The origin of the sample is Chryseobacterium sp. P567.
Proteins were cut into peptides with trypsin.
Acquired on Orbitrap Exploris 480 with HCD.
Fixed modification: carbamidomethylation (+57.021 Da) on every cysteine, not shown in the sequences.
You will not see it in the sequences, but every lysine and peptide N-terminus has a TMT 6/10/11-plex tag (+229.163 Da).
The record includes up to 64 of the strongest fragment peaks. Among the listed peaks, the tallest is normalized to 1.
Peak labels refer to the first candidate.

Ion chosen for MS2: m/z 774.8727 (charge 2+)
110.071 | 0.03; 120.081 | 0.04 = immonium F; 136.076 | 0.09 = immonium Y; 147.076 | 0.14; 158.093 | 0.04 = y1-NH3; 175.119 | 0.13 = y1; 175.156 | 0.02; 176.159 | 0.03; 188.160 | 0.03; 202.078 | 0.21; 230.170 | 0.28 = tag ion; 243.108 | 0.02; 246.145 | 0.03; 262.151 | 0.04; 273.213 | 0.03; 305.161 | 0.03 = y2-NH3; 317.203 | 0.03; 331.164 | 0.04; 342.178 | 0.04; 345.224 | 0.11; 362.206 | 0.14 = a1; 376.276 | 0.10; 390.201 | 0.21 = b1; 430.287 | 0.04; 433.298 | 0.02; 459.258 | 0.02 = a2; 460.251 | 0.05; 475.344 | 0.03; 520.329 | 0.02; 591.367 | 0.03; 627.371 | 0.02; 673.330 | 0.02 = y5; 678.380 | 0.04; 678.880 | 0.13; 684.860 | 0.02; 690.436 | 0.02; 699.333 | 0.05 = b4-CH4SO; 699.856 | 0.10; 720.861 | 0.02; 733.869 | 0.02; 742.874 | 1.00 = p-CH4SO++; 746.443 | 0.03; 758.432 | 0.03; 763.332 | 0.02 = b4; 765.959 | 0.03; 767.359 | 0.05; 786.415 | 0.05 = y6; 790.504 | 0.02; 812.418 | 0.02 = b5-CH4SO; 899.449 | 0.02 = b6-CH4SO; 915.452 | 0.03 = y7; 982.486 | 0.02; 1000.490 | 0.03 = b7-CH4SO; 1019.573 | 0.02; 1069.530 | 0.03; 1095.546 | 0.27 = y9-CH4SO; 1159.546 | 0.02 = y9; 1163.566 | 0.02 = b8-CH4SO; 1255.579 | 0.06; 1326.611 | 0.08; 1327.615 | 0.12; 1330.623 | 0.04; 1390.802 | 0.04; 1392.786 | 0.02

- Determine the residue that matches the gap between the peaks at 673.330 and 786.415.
  They sit 113.085 apart, and that matches leucine or isoleucine (L/I) (residue mass 113.084).

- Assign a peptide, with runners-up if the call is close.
  * CPM[Oxidation]ELSTYFR (99%)

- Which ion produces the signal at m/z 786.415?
  m/z 786.415 = y6; the last 6 residues (LSTYFR), charge 1+.

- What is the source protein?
  Fe-S cluster assembly protein SufB (sufB, A0A1Z3W6R6, Chryseobacterium indologenes), residues 204 to 213 (not unique: other genes encoding it, 2).